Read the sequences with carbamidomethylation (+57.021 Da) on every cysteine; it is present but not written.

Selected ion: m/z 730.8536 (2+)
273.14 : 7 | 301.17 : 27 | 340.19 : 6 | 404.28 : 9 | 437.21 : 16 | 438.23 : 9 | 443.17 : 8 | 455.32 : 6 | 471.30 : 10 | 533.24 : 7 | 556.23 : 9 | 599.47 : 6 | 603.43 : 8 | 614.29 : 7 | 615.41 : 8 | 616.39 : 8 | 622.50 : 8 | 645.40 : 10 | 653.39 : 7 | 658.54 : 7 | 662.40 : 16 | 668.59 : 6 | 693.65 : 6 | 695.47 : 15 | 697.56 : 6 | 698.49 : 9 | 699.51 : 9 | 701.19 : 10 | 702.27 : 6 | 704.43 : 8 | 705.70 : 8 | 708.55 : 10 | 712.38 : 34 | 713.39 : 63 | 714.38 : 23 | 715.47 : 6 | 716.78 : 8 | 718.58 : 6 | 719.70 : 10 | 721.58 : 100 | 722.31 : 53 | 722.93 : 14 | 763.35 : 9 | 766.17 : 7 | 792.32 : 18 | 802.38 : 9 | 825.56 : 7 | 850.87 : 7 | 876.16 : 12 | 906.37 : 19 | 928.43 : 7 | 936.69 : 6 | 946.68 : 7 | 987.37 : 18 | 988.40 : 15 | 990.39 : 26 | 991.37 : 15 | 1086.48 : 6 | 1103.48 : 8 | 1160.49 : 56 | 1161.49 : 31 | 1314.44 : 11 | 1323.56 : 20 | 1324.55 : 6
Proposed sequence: HYGINLTEEGAEK
Confidence in the match: high, 99%
Other contenders: none in contention
Molecular formula: C63H97N17O23; Theoretical neutral mass: 1459.6943 Da; Precursor mass error: -1.1 ppm; Backbone bonds with an ion: 9 of 12; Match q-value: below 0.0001; Protein match: Large ribosomal subunit protein uL15m (A0A8W8NXE1); Neutral mass: 1459.693 Da; Stretches of unproven order: T7-E8, G10-E12
Annotated peaks:
precursor-H2O++ 721.58
y11 1160.49
y11 isotope 1161.49
b2 301.17
y9 990.39
y12 1323.56
y6 or y12++ 662.40
y9 isotope 991.37
y8 876.16
b12 1314.44
b4 471.30
b6 698.49
y7 763.35
y4 404.28
a4 443.17
y10 1103.48
y5 533.24
a2 273.14
y12-H2O++ 653.39
b8 928.43
y12 isotope 1324.55
b3-H2O 340.19

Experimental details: The sample derives from Magallana gigas. Recorded for this sample: material: gill mitochondria; extract: phosphoprotein-enriched mitochondrial proteins. The peptides come from proteins digested with trypsin. The fragment scans are low resolution (about ±0.5 m/z).